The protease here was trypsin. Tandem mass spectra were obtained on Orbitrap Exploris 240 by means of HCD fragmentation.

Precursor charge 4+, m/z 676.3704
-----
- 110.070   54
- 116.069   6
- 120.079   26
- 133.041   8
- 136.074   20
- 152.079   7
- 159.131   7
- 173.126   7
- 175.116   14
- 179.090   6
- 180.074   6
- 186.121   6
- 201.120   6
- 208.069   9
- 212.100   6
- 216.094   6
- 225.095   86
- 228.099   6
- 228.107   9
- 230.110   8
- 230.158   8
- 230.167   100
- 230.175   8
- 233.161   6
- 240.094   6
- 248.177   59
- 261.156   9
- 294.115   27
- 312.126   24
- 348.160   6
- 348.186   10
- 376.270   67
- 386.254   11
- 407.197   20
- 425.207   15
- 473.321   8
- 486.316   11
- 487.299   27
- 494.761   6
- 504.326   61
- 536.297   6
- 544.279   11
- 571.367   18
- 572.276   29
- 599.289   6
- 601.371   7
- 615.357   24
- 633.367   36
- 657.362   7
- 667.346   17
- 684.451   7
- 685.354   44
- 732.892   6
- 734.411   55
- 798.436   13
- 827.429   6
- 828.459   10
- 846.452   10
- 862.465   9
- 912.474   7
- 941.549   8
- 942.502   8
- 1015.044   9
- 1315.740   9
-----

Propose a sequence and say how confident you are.
* SHSIFLINVK[TMT6plex]QENTQTEQK[TMT6plex] (confidence 0.99)

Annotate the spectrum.
imm(H) at 110.070, imm(F) at 120.079, internal-SI-CO at 173.126, internal-SI at 201.120, internal-TQ-H2O at 212.100, internal-NT at 216.094, b2+ at 225.095, internal-TQ at 230.110, whole tag at 230.167, internal-IF-CO at 233.161, internal-IF at 261.156, b3-H2O+ at 294.115, b3+ at 312.126, internal-SIF at 348.186, y1+ at 376.270, b4-H2O+ at 407.197, b4+ at 425.207, y2-H2O+ at 486.316, y2-NH3+ at 487.299, y2+ at 504.326, a5+ at 544.279, internal-NVK[TMT6plex] at 571.367, b5+ at 572.276, y3-H2O+ at 615.357, y3+ at 633.367, a6+ at 657.362, b6-H2O+ at 667.346, internal-INVK[TMT6plex] at 684.451, b6+ at 685.354, y4+ at 734.411, b7+ at 798.436, y10++ at 846.452, y5+ at 862.465, b8+ at 912.474

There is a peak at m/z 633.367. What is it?
Assignment for m/z 633.367: y3+, i.e. the last 3 residues (EQK), charge 1+.